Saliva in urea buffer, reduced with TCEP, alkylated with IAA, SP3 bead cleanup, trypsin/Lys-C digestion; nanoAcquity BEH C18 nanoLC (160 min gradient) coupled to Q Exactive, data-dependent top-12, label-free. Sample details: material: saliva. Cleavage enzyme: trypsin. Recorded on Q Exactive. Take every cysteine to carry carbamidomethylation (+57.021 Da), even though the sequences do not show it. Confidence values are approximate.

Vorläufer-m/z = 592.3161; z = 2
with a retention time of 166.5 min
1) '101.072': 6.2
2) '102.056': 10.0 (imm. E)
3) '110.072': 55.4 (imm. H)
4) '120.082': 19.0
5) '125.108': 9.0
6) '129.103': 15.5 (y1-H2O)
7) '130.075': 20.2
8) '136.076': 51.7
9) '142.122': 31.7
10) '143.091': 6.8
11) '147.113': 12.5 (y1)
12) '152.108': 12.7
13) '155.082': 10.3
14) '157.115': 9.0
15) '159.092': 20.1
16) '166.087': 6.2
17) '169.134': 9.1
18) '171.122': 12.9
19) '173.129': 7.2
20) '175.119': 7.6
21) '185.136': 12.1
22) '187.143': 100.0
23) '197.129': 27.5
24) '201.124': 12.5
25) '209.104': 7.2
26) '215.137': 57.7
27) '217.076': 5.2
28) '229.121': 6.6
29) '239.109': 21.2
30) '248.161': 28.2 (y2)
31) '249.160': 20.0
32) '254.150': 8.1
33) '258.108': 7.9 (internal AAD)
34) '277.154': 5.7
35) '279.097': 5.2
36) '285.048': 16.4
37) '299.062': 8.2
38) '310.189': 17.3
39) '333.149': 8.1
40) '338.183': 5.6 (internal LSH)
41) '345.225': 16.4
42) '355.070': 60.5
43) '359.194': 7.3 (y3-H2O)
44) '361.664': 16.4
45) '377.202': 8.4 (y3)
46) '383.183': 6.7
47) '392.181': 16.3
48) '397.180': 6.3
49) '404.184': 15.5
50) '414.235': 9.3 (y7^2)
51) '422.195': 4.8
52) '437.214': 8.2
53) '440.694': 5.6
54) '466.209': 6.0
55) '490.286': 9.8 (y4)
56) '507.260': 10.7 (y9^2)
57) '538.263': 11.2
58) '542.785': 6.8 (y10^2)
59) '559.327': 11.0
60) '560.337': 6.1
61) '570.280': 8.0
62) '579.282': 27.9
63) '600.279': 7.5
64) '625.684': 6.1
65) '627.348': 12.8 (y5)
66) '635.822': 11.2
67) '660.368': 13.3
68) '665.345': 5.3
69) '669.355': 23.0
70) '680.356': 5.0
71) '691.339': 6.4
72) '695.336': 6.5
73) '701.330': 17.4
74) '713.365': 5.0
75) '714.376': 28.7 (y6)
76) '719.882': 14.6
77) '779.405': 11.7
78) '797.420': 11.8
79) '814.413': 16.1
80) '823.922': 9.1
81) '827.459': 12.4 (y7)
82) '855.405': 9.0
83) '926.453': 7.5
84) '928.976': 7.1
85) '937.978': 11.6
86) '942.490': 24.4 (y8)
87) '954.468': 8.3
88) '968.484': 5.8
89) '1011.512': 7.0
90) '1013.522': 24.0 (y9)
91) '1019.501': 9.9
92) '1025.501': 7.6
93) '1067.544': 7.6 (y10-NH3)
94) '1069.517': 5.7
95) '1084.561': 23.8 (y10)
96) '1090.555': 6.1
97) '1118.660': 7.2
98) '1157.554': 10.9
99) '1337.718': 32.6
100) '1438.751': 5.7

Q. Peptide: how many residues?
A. Number of residues: 11.

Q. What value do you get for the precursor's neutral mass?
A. 1182.618 Da. Working: subtract the proton mass 1.00728 from the m/z, then multiply by 2.

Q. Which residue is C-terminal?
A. Lysine, i.e. K.

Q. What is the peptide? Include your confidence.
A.
1. VAADLSHIETK, probability 90%

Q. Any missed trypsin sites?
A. Missed cleavages: none.

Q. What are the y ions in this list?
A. y1, y2, y3, y4, y5, y6, y7, y8, y9 and y10.